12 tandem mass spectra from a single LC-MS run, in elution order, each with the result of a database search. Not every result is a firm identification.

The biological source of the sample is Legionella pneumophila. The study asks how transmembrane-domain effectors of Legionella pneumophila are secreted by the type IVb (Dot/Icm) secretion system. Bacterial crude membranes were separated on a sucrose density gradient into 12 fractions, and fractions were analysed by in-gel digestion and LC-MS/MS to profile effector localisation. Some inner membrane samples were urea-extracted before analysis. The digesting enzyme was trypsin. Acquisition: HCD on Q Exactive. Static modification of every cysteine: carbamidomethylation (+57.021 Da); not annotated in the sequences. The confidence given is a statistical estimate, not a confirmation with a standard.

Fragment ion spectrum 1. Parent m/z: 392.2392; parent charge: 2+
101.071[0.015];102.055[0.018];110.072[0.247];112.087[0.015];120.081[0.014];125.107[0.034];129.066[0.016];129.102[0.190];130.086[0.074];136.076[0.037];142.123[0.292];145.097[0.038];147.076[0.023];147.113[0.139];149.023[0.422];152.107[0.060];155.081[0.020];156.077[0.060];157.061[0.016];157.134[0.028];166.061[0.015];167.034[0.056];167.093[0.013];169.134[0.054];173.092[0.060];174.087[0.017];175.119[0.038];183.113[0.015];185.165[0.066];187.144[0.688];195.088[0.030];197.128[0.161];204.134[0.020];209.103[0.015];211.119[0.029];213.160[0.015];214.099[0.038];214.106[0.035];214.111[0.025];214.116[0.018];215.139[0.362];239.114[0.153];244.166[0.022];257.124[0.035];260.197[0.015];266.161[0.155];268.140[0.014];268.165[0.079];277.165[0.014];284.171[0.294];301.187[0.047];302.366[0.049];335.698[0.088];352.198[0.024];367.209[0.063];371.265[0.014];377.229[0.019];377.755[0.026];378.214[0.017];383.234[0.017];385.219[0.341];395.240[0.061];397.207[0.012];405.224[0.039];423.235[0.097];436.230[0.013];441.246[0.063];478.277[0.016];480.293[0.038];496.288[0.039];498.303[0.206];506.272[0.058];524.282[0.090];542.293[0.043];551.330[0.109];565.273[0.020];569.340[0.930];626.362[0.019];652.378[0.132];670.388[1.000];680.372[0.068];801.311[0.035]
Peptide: ITAITHK (0.98)
Chemical formula: C35H62N10O10
Theoretical neutral mass: 782.4650 Da
Precursor mass error: -1.5 ppm
Fragment ions:
m/z 147.113: y1
m/z 284.171: y2
m/z 385.219: y3
m/z 498.303: y4
m/z 569.340: y5
m/z 670.388: y6
m/z 335.698: y6++
m/z 215.139: b2
m/z 129.102: y1-H2O
m/z 130.086: y1-NH3
m/z 266.161: y2-H2O
m/z 367.209: y3-H2O
m/z 480.293: y4-H2O
m/z 551.330: y5-H2O
m/z 652.378: y6-H2O
m/z 197.128: b2-H2O
m/z 268.165: b3-H2O
m/z 187.144: a2
m/z 383.234: prec-H2O++
m/z 145.097: int TA-CO
m/z 155.081: int TA-H2O
m/z 173.092: int TA
m/z 211.119: int TH-CO
m/z 239.114: int TH
m/z 352.198: int ITH
m/z 423.235: int AITH
m/z 110.072: imm. H

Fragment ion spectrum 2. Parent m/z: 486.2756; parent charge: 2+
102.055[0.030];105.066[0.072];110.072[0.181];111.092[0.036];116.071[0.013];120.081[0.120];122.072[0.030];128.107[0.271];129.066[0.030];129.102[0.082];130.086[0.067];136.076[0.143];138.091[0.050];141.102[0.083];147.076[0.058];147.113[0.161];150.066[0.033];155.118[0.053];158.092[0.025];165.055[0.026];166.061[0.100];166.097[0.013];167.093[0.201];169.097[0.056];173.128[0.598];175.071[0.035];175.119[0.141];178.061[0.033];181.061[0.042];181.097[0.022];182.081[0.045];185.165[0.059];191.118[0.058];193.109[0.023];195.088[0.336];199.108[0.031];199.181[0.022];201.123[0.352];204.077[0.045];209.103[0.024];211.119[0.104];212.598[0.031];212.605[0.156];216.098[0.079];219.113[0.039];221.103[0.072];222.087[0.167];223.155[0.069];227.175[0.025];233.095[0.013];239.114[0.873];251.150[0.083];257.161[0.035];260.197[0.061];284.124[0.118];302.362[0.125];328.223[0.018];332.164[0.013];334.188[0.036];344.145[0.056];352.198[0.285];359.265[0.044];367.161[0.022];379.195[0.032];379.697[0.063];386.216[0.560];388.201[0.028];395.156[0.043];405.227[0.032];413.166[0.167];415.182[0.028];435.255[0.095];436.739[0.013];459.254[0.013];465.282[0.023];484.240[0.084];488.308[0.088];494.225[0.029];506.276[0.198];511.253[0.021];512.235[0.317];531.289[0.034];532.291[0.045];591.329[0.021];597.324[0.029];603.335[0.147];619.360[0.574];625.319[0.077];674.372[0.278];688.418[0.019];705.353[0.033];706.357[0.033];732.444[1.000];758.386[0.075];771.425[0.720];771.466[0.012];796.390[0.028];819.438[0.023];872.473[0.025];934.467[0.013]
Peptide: VTPADEVIK (0.99)
Chemical formula: C43H74N10O15
Theoretical neutral mass: 970.5335 Da
Precursor mass error: +3.2 ppm
Fragment ions:
m/z 147.113: y1
m/z 260.197: y2
m/z 359.265: y3
m/z 488.308: y4
m/z 603.335: y5
m/z 674.372: y6
m/z 771.425: y7
m/z 386.216: y7++
m/z 872.473: y8
m/z 436.739: y8++
m/z 201.123: b2
m/z 484.240: b5
m/z 129.102: y1-H2O
m/z 130.086: y1-NH3
m/z 173.128: a2
m/z 284.124: int PAD
m/z 344.145: int DEV
m/z 413.166: int PADE
m/z 415.182: int ADEV
m/z 512.235: int PADEV
m/z 625.319: int PADEVI
m/z 102.055: imm. E

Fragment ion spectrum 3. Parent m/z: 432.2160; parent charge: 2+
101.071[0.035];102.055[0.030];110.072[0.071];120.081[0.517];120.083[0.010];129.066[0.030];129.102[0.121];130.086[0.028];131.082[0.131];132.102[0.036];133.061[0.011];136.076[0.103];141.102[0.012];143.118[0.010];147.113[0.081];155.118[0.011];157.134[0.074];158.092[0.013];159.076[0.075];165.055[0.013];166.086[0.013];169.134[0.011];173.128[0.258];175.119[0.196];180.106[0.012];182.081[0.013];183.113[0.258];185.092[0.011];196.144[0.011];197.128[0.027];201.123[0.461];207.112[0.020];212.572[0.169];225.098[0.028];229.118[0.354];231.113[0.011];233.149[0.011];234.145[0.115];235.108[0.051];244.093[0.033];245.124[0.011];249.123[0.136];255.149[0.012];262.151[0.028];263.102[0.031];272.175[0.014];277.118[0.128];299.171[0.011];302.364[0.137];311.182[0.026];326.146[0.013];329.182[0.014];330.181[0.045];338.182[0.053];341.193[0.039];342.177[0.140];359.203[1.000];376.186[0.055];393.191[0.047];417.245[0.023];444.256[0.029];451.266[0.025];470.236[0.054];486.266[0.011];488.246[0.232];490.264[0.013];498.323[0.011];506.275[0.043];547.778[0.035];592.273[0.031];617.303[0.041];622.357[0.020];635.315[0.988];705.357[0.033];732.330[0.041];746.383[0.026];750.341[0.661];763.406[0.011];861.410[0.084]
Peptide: LDFEPSR (0.98)
Chemical formula: C38H58N10O13
Theoretical neutral mass: 862.4185 Da
Precursor mass error: -1.2 ppm
Fragment ions:
m/z 175.119: y1
m/z 262.151: y2
m/z 359.203: y3
m/z 488.246: y4
m/z 635.315: y5
m/z 750.341: y6
m/z 229.118: b2
m/z 376.186: b3
m/z 158.092: y1-NH3
m/z 245.124: y2-NH3
m/z 341.193: y3-H2O
m/z 342.177: y3-NH3
m/z 470.236: y4-H2O
m/z 617.303: y5-H2O
m/z 732.330: y6-H2O
m/z 201.123: a2
m/z 185.092: int PS
m/z 235.108: int DF-CO
m/z 249.123: int FE-CO
m/z 263.102: int DF
m/z 277.118: int FE
m/z 102.055: imm. E
m/z 120.081: imm. F

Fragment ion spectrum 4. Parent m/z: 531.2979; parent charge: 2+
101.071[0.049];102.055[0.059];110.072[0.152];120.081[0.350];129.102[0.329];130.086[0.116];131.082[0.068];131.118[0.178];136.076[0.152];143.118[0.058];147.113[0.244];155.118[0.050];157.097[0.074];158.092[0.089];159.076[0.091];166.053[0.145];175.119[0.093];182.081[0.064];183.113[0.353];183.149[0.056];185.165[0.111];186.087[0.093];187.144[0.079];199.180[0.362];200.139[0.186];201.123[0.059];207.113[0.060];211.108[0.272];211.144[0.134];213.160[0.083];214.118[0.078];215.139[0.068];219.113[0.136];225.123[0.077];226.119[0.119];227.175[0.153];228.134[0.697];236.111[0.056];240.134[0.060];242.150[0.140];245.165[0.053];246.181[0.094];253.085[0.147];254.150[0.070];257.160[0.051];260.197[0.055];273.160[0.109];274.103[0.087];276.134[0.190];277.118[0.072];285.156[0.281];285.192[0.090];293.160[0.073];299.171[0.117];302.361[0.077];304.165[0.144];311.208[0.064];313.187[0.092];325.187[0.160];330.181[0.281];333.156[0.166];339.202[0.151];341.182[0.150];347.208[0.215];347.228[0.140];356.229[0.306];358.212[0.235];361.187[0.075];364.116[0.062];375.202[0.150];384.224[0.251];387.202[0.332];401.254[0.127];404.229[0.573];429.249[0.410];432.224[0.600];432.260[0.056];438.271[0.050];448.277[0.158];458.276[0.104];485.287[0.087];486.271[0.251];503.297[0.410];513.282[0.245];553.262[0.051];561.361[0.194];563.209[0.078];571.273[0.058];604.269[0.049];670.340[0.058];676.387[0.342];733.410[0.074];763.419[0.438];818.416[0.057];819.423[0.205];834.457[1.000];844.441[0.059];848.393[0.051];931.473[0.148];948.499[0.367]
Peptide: LNASDLTTVK (0.99)
Chemical formula: C45H80N12O17
Theoretical neutral mass: 1060.5764 Da
Precursor mass error: +4.5 ppm
Fragment ions:
m/z 147.113: y1
m/z 246.181: y2
m/z 347.228: y3
m/z 448.277: y4
m/z 561.361: y5
m/z 676.387: y6
m/z 763.419: y7
m/z 834.457: y8
m/z 948.499: y9
m/z 228.134: b2
m/z 299.171: b3
m/z 129.102: y1-H2O
m/z 130.086: y1-NH3
m/z 330.181: y6-NH3++
m/z 931.473: y9-NH3
m/z 211.108: b2-NH3
m/z 200.139: a2
m/z 274.103: int ASD

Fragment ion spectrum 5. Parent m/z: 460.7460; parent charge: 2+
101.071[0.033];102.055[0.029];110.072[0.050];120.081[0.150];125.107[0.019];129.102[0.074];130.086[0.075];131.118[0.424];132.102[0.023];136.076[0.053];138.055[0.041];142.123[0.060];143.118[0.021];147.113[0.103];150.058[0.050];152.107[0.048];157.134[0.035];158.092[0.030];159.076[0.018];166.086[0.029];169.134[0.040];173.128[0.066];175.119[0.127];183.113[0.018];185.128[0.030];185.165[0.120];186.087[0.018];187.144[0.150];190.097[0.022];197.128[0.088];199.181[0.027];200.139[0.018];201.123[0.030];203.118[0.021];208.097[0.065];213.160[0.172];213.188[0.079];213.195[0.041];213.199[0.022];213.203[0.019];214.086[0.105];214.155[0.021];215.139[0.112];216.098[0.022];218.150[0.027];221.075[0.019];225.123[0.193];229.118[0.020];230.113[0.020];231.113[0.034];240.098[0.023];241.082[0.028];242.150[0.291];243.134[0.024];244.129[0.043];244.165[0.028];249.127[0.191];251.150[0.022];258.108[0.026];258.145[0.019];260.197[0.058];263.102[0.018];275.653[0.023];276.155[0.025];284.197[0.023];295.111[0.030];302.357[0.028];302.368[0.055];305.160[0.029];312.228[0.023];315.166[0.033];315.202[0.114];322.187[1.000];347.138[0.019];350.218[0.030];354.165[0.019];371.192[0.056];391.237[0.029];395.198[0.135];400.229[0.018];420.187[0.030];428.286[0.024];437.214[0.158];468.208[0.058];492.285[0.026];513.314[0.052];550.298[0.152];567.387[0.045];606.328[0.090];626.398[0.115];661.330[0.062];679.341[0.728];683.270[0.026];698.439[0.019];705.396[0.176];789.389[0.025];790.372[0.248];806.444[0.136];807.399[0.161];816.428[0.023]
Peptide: no confident match

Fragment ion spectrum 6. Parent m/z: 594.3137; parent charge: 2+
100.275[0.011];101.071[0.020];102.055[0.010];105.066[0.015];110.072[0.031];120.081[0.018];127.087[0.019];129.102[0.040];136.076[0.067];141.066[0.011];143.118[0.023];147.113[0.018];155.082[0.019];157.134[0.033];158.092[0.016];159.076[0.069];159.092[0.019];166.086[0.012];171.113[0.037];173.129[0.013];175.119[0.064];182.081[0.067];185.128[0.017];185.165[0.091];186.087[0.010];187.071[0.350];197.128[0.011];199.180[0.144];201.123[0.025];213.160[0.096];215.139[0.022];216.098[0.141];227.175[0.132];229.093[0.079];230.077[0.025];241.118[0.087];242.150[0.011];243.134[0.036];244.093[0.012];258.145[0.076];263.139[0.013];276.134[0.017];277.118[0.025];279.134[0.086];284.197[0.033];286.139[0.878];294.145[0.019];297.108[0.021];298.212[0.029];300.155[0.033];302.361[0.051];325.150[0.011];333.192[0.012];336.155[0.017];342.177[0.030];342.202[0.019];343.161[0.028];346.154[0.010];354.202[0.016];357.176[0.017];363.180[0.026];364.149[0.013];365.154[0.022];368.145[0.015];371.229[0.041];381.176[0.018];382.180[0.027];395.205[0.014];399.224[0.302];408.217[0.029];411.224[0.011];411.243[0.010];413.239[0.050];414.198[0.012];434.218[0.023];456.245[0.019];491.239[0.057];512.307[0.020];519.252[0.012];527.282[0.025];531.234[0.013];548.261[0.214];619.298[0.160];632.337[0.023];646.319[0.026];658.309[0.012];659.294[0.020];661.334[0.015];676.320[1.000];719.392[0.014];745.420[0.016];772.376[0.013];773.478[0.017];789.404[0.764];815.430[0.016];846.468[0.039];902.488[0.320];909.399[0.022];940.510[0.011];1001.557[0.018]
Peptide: not identified

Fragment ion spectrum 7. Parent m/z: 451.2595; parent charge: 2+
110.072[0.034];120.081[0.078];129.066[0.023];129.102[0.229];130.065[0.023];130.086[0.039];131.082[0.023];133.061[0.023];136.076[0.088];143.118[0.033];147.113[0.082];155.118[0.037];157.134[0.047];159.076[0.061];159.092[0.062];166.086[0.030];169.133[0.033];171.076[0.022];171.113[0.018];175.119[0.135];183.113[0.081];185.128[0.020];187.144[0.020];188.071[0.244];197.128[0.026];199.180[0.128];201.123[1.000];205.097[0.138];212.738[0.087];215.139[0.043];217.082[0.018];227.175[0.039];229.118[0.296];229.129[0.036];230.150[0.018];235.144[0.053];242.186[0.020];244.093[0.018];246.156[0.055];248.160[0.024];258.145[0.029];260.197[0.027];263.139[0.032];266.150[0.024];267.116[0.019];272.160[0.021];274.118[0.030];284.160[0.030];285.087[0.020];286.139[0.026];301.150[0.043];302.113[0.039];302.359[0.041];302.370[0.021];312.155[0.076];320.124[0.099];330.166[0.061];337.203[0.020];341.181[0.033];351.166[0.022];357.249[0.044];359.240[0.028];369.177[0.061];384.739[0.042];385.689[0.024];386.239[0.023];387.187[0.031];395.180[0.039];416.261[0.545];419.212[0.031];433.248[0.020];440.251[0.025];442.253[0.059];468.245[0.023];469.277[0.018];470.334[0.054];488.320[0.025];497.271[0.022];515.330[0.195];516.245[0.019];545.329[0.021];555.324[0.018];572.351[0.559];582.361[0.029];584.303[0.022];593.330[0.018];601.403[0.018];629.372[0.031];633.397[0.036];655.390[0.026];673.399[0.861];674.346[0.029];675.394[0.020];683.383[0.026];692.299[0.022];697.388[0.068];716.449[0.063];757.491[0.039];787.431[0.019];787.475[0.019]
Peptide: unknown

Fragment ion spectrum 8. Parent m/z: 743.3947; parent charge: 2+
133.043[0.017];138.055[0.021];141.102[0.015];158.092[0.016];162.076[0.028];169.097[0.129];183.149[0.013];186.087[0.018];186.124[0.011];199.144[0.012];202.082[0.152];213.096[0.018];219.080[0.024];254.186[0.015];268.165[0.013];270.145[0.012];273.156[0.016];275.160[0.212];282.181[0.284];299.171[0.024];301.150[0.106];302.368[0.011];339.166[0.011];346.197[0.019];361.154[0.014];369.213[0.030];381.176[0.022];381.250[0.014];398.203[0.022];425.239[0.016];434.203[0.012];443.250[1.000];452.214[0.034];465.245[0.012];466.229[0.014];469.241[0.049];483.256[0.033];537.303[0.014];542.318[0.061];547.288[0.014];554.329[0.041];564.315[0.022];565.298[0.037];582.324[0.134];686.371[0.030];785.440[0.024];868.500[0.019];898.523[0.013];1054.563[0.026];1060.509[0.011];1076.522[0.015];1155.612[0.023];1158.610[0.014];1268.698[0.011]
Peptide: unknown

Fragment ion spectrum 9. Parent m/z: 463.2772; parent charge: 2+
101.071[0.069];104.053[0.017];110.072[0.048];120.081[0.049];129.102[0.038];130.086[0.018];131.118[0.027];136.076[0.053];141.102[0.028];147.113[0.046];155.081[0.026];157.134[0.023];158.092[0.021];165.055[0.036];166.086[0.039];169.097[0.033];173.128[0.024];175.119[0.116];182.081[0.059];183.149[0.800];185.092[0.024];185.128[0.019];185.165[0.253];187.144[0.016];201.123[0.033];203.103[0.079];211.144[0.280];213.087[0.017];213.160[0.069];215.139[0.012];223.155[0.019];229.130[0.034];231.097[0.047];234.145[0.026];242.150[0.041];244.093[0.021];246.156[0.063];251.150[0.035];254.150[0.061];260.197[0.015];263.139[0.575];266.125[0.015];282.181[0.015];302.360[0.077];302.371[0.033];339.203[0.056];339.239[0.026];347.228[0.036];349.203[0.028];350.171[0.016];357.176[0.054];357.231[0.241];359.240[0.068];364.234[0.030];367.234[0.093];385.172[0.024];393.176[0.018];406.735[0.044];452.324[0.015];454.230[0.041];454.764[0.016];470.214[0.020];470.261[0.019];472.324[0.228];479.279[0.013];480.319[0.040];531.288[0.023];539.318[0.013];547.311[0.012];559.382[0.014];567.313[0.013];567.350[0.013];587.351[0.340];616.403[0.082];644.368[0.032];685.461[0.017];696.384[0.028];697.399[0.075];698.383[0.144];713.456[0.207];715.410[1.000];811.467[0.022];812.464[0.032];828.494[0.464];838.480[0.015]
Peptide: PLQDLIAR (0.90)
Chemical formula: C41H72N12O12
Theoretical neutral mass: 924.5393 Da
Precursor mass error: +0.6 ppm
Fragment ions:
m/z 175.119: y1
m/z 246.156: y2
m/z 359.240: y3
m/z 472.324: y4
m/z 587.351: y5
m/z 715.410: y6
m/z 828.494: y7
m/z 211.144: b2
m/z 339.203: b3
m/z 454.230: b4
m/z 567.313: b5
m/z 158.092: y1-NH3
m/z 229.130: y2-NH3
m/z 697.399: y6-H2O
m/z 698.383: y6-NH3
m/z 349.203: y6-H2O++
m/z 811.467: y7-NH3
m/z 183.149: a2
m/z 539.318: a5
m/z 454.764: prec-NH3++
m/z 157.134: int IA-CO
m/z 185.128: int IA
m/z 242.150: int LQ
m/z 244.093: int QD
m/z 357.176: int LQD
m/z 470.261: int LQDL
m/z 101.071: imm. Q

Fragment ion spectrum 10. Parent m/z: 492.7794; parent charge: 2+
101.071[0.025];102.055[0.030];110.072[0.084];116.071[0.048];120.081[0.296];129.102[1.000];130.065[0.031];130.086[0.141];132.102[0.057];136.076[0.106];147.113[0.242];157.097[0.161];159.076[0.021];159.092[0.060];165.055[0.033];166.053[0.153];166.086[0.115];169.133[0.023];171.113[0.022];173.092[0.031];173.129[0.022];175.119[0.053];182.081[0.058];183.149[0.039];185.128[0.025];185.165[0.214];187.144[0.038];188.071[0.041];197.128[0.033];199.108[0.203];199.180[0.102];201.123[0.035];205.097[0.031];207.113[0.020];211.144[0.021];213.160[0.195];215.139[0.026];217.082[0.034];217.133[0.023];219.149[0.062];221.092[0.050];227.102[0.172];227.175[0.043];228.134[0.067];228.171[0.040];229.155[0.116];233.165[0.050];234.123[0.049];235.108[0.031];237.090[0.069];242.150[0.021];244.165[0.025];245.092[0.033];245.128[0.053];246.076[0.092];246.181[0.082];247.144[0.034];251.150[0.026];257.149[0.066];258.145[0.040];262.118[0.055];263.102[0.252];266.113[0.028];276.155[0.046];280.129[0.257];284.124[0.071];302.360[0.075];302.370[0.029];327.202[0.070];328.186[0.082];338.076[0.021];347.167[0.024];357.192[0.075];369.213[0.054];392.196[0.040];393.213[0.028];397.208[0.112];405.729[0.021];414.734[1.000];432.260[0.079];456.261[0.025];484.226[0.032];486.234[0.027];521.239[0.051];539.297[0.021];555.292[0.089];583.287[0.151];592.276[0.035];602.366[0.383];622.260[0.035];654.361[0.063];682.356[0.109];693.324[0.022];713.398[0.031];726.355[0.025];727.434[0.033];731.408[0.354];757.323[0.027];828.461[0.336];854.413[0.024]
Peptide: GVPEGLWVK (0.90)
Chemical formula: C47H73N11O12
Theoretical neutral mass: 983.5440 Da
Precursor mass error: +0.2 ppm
Fragment ions:
m/z 147.113: y1
m/z 246.181: y2
m/z 432.260: y3
m/z 602.366: y5
m/z 731.408: y6
m/z 828.461: y7
m/z 414.734: y7++
m/z 157.097: b2
m/z 130.086: y1-NH3
m/z 228.171: y2-H2O
m/z 229.155: y2-NH3
m/z 713.398: y6-H2O
m/z 405.729: y7-H2O++
m/z 129.102: a2
m/z 169.133: int VP-CO
m/z 171.113: int GL
m/z 197.128: int VP
m/z 199.108: int PE-CO
m/z 227.102: int PE
m/z 266.113: int PEG-H2O
m/z 284.124: int PEG
m/z 357.192: int GLW
m/z 397.208: int PEGL
m/z 456.261: int GLWV
m/z 486.234: int EGLW
m/z 583.287: int PEGLW
m/z 682.356: int PEGLWV
m/z 102.055: imm. E
m/z 159.092: imm. W

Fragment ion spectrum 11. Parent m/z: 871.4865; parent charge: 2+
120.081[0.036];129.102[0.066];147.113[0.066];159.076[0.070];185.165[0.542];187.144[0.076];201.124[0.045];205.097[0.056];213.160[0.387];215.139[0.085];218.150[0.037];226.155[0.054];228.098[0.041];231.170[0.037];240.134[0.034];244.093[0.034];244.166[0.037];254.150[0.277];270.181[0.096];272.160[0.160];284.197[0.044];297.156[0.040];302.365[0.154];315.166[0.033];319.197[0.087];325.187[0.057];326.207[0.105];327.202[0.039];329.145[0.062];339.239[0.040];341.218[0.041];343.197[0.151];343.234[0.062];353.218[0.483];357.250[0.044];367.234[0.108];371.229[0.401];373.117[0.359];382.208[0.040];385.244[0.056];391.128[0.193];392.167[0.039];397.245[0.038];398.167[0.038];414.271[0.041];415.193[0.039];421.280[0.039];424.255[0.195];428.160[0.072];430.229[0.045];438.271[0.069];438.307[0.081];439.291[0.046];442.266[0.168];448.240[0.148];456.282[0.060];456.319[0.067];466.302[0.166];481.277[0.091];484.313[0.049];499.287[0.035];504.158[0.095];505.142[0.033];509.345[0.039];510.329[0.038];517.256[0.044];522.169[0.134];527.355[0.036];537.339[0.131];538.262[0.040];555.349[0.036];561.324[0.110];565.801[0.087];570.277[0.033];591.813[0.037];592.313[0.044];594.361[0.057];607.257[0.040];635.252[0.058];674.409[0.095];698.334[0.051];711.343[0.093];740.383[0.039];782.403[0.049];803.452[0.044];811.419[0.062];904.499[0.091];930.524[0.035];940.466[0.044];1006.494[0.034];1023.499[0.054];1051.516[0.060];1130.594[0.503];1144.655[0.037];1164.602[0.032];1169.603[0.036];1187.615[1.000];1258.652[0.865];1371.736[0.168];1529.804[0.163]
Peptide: unassigned

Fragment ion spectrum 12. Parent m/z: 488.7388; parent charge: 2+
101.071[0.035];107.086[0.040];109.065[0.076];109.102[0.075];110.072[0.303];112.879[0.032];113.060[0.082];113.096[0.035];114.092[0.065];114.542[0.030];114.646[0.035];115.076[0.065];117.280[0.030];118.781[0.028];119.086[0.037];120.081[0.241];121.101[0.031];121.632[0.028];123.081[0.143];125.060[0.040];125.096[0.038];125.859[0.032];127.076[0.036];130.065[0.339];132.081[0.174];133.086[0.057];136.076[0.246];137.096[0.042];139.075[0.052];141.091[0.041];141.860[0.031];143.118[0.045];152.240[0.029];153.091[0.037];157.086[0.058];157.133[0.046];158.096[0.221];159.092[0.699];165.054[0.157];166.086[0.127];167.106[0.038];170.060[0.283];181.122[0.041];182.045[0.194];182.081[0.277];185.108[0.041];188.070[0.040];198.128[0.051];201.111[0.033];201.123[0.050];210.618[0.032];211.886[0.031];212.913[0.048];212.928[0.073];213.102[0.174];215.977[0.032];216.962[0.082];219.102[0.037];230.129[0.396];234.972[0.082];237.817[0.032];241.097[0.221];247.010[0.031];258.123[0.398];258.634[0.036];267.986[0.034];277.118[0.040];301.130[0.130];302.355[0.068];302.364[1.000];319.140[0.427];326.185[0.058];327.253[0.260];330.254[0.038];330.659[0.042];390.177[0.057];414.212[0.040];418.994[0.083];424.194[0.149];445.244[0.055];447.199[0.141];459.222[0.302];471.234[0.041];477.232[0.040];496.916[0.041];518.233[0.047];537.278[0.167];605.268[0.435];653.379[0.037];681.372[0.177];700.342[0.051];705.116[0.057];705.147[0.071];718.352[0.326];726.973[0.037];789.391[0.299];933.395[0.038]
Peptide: no peptide assigned